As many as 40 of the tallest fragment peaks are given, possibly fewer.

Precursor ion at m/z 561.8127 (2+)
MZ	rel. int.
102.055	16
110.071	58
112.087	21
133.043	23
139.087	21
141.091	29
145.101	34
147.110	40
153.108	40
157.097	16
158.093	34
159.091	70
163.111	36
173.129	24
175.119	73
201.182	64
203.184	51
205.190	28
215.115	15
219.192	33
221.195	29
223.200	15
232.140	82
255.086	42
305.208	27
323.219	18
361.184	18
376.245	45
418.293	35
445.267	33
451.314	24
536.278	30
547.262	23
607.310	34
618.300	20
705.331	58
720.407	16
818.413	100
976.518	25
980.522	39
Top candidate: (+304.21)-ISAWEGR (prob. 99%)
Molecular formula: C43[13C]7H79N14[15N]O14 | Calculated mass: 1121.6136 Da | Mass error: -2.5 ppm | Bond coverage: 6 of 6 | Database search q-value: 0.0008 | Protein's organism: Capra hircus | Neutral mass: 1121.611 Da
What each peak is:
175.119: y1 +R
232.140: y2 +G
361.184: y3 +E
547.262: y4 +W
618.300: y5 +A
705.331: y6 +S
418.293: b1 +(+304.21)-I
158.093: y1-NH3
215.115: y2-NH3
102.055: immonium E
112.087: immonium R-NH3
159.091: immonium W

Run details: Species sampled: Capra hircus. Recorded for this sample: strain: Anhui white goat; material: ovary; itraq mix: prepubertal and pubertal ovaries. The peptides come from proteins digested with trypsin. Spectrometer: Q Exactive HF.